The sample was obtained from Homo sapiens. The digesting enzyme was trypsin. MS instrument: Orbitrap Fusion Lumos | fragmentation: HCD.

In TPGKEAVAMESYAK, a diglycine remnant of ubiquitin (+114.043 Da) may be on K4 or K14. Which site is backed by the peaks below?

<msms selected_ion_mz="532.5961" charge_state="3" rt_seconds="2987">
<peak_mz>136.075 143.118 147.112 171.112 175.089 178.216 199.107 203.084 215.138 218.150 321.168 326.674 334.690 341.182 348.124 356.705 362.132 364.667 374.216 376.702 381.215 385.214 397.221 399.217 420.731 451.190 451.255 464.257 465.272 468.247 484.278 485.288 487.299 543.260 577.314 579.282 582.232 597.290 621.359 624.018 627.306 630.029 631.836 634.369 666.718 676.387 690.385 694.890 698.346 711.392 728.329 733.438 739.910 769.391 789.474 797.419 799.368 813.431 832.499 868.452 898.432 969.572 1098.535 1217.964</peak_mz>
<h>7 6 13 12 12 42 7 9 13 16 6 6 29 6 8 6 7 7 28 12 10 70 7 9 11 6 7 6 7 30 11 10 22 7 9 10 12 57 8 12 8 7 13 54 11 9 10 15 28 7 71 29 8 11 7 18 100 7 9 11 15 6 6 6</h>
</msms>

What is seen for y5 at 597.290, y6 at 728.329 and y7 at 799.368 fits K4 and does not fit K14. Assigned site K4: TPGK[GG]EAVAMESYAK.

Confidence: 99%
Assignments: Y immonium = 136.075, y1 = 147.112, a2 = 171.112, int AM-CO = 175.089, b2 = 199.107, int AM = 203.084, y2 = 218.150, int MES = 348.124, y6++ = 364.667, y3 = 381.215, int PGK[GG] = 397.221, b7++ = 399.217, y4 = 468.247, y5-H2O = 579.282, y5 = 597.290, b5 = 627.306, b6 = 698.346, y6 = 728.329, b7 = 797.419, y7 = 799.368, b8 = 868.452, y8 = 898.432